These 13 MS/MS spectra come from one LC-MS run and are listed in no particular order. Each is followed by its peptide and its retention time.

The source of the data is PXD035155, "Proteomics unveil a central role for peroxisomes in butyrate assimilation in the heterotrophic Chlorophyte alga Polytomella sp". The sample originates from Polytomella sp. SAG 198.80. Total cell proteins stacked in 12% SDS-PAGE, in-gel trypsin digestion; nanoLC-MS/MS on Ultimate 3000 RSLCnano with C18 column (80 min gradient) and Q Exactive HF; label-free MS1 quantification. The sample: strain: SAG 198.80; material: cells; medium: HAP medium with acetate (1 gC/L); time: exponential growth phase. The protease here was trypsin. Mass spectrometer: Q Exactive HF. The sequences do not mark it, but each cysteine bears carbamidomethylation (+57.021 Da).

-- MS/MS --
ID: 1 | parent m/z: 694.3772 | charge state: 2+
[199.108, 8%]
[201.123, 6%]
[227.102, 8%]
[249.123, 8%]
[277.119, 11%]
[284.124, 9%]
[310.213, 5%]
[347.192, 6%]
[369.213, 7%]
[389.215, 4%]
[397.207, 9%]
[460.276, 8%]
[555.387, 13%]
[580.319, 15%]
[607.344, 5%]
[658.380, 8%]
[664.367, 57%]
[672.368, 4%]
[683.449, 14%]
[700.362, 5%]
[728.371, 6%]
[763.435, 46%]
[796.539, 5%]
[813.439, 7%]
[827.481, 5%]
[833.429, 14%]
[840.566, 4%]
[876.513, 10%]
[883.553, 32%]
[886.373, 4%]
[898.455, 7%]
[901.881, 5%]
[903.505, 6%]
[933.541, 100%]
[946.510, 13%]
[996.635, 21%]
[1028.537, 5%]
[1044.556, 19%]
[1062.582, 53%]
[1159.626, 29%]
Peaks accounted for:
y9	933.541
y6	664.367
y10	1062.582
y7	763.435
y11	1159.626
y11^2	580.319
y8	876.513
int. PEGL	397.207
int. PEG	284.124
y4	460.276
int. PE	227.102
int. PE-CO	199.108
y3	347.192
a2	201.123
y5	607.344
int. GFLA	389.215
Peptide call: IDPEGLVGFLAEK
Reliability: almost certain, 99%
Other possibilities: none
Recorded at 52.6 min

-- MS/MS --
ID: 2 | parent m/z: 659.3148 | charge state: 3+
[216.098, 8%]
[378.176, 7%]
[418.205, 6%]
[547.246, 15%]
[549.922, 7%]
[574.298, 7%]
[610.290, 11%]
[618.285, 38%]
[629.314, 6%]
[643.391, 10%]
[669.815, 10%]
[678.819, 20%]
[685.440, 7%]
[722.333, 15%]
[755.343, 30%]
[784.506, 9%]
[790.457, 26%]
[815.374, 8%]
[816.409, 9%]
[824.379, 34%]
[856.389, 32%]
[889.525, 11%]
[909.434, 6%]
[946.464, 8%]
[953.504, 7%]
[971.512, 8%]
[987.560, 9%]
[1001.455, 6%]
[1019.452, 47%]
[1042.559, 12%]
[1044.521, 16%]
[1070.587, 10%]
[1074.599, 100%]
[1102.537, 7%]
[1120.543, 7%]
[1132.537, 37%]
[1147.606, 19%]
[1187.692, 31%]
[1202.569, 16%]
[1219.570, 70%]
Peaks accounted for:
y11	1219.570
y9	1019.452
y6	618.285
y10	1132.537
y15^2	824.379
y8	856.389
y7	755.343
y12^2	678.819
y13^2	722.333
y5	547.246
y11^2	610.290
y12-H2O^2	669.815
b3	216.098
y15-H2O^2	815.374
y7^2	378.176
b11	1120.543
b11-H2O	1102.537
y4	418.205
y17^2	909.434
Peptide call: TGGLGFSHSLYTHAEEGGR
Reliability: almost certain, 99%
Other possibilities: none
Recorded at 17.2 min

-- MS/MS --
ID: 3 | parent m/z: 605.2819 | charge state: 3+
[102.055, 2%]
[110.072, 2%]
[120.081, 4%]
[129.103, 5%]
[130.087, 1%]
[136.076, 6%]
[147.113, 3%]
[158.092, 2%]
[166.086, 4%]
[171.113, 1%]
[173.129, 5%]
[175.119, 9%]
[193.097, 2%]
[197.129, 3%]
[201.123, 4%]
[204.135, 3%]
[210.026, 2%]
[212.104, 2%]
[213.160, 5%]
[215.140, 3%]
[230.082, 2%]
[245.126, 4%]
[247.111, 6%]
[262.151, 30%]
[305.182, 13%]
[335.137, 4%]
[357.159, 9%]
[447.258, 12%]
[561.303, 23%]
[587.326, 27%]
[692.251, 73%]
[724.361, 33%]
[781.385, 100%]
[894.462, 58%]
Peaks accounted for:
y8	781.385
b6	692.251
y9	894.462
y7	724.361
y6	561.303
y3	305.182
y5	447.258
Imm-Y	136.076
b2	247.111
y1-H2O	129.103
int. GYN	335.137
y2	204.135
y1	147.113
Imm-E	102.055
int. LG	171.113
y1-NH3	130.087
Peptide call: VM(ox)ESNDVELGYNAATGK
Reliability: almost certain, 99%
Other possibilities: none
Recorded at 19.2 min

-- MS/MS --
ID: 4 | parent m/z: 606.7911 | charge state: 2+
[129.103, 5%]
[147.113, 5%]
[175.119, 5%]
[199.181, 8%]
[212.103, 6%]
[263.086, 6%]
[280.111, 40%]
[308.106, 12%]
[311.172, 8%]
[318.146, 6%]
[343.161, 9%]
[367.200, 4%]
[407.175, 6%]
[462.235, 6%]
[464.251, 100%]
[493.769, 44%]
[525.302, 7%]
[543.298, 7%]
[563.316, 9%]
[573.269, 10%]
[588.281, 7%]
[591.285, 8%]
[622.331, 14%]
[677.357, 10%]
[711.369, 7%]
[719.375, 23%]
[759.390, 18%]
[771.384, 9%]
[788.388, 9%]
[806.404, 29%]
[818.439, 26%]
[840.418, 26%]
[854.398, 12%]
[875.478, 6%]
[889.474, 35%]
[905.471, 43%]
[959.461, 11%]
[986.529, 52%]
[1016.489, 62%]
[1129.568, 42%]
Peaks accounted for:
y4	464.251
y8	905.471
a2	280.111
y7	806.404
b2	308.106
y6	677.357
int. VEN	343.161
y5	563.316
y7-H2O	788.388
int. NVP	311.172
int. PGY	318.146
b3	407.175
y1-H2O	129.103
y1	147.113
y3	367.200
Peptide call: CFVENVPGYK
Reliability: almost certain, 99%
Other possibilities: none
Probably mixed in: LIPAVKEWEK [z=2] - y3 462.235, y5 719.375, y6 818.439, y7 889.474, y8 986.529
Recorded at 21.5 min

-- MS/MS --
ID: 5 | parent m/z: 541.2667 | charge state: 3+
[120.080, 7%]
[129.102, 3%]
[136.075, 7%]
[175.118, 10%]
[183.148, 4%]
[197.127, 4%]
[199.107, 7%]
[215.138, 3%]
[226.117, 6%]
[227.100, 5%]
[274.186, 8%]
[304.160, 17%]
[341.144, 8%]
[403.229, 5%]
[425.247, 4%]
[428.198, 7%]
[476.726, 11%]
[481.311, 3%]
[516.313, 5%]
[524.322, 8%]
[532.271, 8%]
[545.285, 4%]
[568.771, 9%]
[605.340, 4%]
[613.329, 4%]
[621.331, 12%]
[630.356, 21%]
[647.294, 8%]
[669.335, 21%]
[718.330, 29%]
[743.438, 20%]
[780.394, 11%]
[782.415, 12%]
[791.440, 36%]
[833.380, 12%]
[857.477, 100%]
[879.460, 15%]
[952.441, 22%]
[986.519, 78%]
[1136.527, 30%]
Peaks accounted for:
y10	1136.527
y6	718.330
y8	952.441
y2	304.160
y8^2	476.726
y1	175.118
y10^2	568.771
y5	647.294
y4	532.271
y7^2	428.198
Imm-F	120.080
Peptide call: FPQLPSPHADLDER
Reliability: almost certain, 99%
Other possibilities: none
Recorded at 26.9 min

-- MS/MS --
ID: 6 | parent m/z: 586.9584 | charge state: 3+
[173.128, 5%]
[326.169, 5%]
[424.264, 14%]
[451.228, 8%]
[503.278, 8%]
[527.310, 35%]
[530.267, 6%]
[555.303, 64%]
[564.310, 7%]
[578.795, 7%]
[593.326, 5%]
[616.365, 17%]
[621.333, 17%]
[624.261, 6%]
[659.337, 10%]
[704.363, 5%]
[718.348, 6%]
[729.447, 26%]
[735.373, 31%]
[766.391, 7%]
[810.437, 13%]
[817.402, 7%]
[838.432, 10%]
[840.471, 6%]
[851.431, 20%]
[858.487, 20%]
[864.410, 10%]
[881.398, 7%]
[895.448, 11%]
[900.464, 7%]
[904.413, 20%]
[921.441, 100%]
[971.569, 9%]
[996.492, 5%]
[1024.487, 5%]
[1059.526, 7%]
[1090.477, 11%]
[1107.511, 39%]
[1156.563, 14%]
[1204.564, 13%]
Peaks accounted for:
y8	921.441
b5	555.303
y9	1107.511
a5	527.310
y6	735.373
y8-NH3	904.413
y5	621.333
b4	424.264
y10	1204.564
a7	810.437
b8	895.448
y9-NH3	1090.477
y7	864.410
b7	838.432
y3	451.228
y4	564.310
y6-NH3	718.348
b9	1024.487
Peptide call: RLPGMPWGENGLFER
Reliability: almost certain, 99%
Other possibilities: none
Recorded at 40.7 min

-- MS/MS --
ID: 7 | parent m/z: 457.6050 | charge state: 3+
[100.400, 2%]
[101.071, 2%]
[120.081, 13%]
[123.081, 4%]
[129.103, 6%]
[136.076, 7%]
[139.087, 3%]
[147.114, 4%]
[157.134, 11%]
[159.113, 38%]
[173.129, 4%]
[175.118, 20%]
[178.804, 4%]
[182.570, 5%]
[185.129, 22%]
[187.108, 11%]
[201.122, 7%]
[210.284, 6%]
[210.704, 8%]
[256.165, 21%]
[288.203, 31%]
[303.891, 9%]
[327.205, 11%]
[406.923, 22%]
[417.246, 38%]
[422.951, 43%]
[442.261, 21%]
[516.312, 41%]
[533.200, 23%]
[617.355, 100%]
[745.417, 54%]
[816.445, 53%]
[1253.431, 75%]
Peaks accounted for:
y5	617.355
y6	745.417
y7	816.445
y4	516.312
a2	159.113
y3	417.246
y2	288.203
int. LA	185.129
int. LAA	256.165
b5	442.261
y1	175.118
b2	187.108
int. LA-CO	157.134
int. TV	201.122
int. TV-CO	173.129
Imm-Q	101.071
Peptide call: SVLAALAQTVELR
Reliability: almost certain, 99%
Other possibilities: none
Recorded at 52.0 min

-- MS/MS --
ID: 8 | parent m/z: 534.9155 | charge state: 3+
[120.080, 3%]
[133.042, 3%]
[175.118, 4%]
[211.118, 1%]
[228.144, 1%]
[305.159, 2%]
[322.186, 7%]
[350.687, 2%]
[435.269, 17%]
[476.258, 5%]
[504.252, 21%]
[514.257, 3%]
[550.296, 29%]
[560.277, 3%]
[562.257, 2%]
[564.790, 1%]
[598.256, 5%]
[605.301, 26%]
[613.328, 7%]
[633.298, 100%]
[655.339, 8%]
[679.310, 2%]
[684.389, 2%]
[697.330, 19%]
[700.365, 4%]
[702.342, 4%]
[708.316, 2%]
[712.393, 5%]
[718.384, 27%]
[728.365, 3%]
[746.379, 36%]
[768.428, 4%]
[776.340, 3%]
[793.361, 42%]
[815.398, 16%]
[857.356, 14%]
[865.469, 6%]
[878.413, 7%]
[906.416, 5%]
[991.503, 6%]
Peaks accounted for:
b5	633.298
y6-CH4SO	793.361
b6	746.379
y4	550.296
a6	718.384
a5	605.301
b4	504.252
y5	697.330
y3	435.269
y6	857.356
a7	878.413
y2	322.186
a4	476.258
b7	906.416
y1	175.118
Imm-F	120.080
b6-H2O	728.365
Imm-C(cam)	133.042
y2-NH3	305.159
int. RFEE	562.257
b2-NH3	211.118
b2	228.144
Peptide call: ARFEELCM(ox)DLFR
Reliability: almost certain, 99%
Other possibilities: none
Recorded at 36.1 min

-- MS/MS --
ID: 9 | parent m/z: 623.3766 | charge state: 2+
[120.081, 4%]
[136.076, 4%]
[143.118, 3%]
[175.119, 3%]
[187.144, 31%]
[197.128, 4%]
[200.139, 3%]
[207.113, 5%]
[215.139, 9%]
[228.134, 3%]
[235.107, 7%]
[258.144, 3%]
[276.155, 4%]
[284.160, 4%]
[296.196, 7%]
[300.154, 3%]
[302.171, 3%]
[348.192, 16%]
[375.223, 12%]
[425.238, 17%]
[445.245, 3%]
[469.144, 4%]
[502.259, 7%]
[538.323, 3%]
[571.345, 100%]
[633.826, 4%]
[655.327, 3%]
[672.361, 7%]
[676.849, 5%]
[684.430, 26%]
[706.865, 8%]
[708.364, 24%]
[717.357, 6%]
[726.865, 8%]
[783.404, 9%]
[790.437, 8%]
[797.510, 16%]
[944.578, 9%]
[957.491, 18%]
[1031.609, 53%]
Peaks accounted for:
y5	571.345
y9	1031.609
a2	187.144
y6	684.430
int. PVVE	425.238
y7	797.510
int. LSF	348.192
y3	375.223
y8	944.578
b2	215.139
int. PVV	296.196
int. SF	235.107
int. SF-CO	207.113
b3-H2O	284.160
b2-H2O	197.128
y2	276.155
Imm-F	120.081
b3	302.171
y2-H2O	258.144
Peptide call: TLSFLIPVVEK
Reliability: almost certain, 99%
Other possibilities: none
Recorded at 49.4 min

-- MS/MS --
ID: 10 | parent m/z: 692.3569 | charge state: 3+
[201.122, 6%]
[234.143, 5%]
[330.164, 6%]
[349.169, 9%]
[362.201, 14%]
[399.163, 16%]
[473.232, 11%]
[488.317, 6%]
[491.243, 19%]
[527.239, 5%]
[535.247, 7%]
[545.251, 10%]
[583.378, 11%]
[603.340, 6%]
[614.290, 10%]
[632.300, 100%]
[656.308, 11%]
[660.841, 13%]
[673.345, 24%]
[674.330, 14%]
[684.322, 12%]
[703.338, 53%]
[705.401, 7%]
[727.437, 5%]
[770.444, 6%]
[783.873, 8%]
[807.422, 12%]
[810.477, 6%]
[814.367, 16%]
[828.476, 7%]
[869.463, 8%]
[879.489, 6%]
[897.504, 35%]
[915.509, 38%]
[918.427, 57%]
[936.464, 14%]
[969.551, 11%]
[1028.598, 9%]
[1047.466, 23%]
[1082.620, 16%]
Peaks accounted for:
y5	632.300
y8	918.427
y6	703.338
b9	915.509
b9-H2O	897.504
y9	1047.466
int. PWD	399.163
y7-NH3	814.367
b5	583.378
y5-H2O	614.290
y3	349.169
b10	1028.598
b8	828.476
y4	535.247
int. SLE	330.164
int. SL	201.122
b7	727.437
y2	234.143
Peptide call: KILEVSGTSLESQAPWDSK
Reliability: almost certain, 99%
Other possibilities: none
Recorded at 30.8 min

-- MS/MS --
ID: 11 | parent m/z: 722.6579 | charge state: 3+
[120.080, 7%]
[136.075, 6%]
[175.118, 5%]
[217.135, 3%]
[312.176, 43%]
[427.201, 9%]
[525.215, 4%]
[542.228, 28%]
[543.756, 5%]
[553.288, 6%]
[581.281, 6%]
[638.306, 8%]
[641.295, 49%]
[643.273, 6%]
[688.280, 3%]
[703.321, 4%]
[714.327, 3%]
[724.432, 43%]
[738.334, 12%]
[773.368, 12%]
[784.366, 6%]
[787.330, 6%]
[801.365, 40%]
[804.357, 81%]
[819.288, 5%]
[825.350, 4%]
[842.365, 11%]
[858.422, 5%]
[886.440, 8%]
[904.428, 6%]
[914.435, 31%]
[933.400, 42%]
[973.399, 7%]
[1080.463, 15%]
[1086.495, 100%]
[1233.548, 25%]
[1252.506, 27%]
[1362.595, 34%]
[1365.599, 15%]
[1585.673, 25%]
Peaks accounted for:
b10	1086.495
y6	804.357
y5	641.295
y2	312.176
y7	933.400
b7	801.365
b12	1362.595
y4	542.228
y10	1252.506
y13	1585.673
b11	1233.548
y8	1080.463
y11	1365.599
a7	773.368
y3	427.201
b6	638.306
Imm-F	120.080
a5	553.288
Imm-Y	136.075
y6-NH3	787.330
b5	581.281
b10^2	543.756
y1	175.118
a2	217.135
Peptide call: LMQAHGYIGDFEYVDDHR
Reliability: almost certain, 99%
Other possibilities: none
Recorded at 28.3 min

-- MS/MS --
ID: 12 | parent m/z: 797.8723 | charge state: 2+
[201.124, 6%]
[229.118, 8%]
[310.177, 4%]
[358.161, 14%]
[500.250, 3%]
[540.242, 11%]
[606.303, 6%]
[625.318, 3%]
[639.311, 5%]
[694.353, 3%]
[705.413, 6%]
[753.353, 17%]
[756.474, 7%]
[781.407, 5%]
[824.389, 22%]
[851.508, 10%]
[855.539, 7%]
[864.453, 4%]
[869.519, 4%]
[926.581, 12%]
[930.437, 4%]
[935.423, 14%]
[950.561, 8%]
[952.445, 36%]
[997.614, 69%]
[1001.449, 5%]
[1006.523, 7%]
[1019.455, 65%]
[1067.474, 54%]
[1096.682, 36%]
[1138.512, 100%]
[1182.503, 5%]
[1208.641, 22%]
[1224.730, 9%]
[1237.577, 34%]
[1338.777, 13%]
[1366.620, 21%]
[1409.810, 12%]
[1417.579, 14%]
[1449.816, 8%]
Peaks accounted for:
y10	1138.512
y9	1067.474
y8	952.445
y11	1237.577
y7	824.389
y12	1366.620
y6	753.353
b3	358.161
y8-NH3	935.423
y4	540.242
b2	229.118
a2	201.124
y5	639.311
Peptide call: VEEVADQANVSYDR
Reliability: almost certain, 99%
Other possibilities: none
Probably mixed in: SVANQVAAVRPDLKK [z=2] - b5 500.250, y6 756.474, y7 855.539, y8 926.581, y9 997.614, y10 1096.682, b12 1208.641, y12 1338.777, b14 1449.816
Recorded at 13.3 min

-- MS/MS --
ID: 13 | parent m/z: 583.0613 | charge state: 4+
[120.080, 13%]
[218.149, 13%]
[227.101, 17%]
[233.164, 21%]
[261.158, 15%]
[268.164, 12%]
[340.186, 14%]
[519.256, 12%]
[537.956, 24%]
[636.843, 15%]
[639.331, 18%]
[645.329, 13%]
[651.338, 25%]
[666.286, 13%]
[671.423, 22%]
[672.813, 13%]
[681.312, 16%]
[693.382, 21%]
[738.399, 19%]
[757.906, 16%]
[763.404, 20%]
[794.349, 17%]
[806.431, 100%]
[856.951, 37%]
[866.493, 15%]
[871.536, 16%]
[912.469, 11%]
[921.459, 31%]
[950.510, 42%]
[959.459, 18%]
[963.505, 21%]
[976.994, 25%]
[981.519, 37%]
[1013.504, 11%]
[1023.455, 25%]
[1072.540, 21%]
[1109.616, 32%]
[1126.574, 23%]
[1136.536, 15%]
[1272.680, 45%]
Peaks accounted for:
y13^2	806.431
y10	1272.680
y8	981.519
y14^2	856.951
y9	1109.616
y16-NH3^2	976.994
y13^3	537.956
y8-H2O	963.505
y11^2	693.382
a2	233.164
y6	738.399
y5	639.331
int. PE	227.101
y12^2	757.906
y10^2	636.843
b2	261.158
y7	866.493
int. PEL	340.186
Imm-F	120.080
y15-H2O^2	912.469
Peptide call: FLVQETPELYKDKVESYIK
Reliability: almost certain, 99%
Other possibilities: none
Recorded at 37.0 min